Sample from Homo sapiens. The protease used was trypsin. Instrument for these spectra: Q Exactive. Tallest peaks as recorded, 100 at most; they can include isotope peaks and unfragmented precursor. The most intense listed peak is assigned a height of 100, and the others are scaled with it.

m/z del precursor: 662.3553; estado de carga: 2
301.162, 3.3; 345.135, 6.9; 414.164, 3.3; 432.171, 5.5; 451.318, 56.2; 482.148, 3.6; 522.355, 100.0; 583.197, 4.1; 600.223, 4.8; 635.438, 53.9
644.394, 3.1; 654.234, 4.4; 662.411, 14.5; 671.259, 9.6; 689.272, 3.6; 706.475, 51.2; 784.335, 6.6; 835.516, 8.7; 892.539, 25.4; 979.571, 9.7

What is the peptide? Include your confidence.
TENSGEALAK[TMTpro] - firm, 99%

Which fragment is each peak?
451.318 -> y1, 522.355 -> y2, 635.438 -> y3, 706.475 -> y4, 835.516 -> y5, 892.539 -> y6, 979.571 -> y7, 345.135 -> b3, 432.171 -> b4, 689.272 -> b7, 414.164 -> b4-H2O, 600.223 -> b6-H2O, 671.259 -> b7-H2O

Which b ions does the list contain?
b3, b4 and b7.

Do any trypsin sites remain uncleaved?
No site was missed.

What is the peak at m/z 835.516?
For m/z 835.516, the assignment is y5: the last 5 residues (EALAK), charge 1+.